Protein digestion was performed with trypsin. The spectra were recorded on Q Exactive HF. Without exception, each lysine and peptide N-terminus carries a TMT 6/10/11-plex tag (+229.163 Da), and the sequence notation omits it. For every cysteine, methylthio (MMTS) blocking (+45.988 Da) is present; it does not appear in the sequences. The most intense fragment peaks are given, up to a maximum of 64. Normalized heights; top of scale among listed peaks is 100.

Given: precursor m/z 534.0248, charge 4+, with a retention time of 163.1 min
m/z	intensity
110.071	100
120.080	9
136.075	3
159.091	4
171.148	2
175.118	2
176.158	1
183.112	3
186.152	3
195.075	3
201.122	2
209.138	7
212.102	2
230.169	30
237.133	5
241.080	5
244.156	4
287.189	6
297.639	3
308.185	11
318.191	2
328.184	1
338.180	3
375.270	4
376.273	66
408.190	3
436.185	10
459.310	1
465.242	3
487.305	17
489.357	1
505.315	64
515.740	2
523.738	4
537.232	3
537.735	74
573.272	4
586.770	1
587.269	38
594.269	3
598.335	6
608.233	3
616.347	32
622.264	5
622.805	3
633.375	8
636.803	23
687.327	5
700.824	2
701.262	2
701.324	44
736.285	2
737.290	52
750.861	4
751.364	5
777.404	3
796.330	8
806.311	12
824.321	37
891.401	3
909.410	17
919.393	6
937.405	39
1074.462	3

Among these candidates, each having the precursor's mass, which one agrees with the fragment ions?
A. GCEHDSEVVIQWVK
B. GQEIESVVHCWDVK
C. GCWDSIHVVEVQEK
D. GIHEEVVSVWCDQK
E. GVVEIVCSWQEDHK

(C)
b and y ions matched: 3 for A, 2 for B, 15 for C, 2 for D and 2 for E.

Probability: 0.99
Matched peaks:
y1: 376.273
y2: 505.315
y3: 633.375
b1: 287.189
b2: 436.185
b3: 622.264
b4: 737.290
b5: 824.321
b6: 937.405
b7: 1074.462
b7^2+: 537.735
b8^2+: 587.269
b9^2+: 636.803
b10^2+: 701.324
b11^2+: 750.861
y2-18: 487.305
y2-18^2+: 244.156
y3-17: 616.347
y3-18^2+: 308.185
b5-18: 806.311
b6-18: 919.393
a2: 408.190
a3: 594.269
a5: 796.330
a6: 909.410
int(SI-18): 183.112
int(SI): 201.122
int(HV-28): 209.138
int(HV): 237.133
int(VVE): 328.184
int(SIH): 338.180
int(HVVE): 465.242
Imm-H: 110.071
Imm-W: 159.091
cleaved tag: 230.169
b11^2+ isotope: 751.364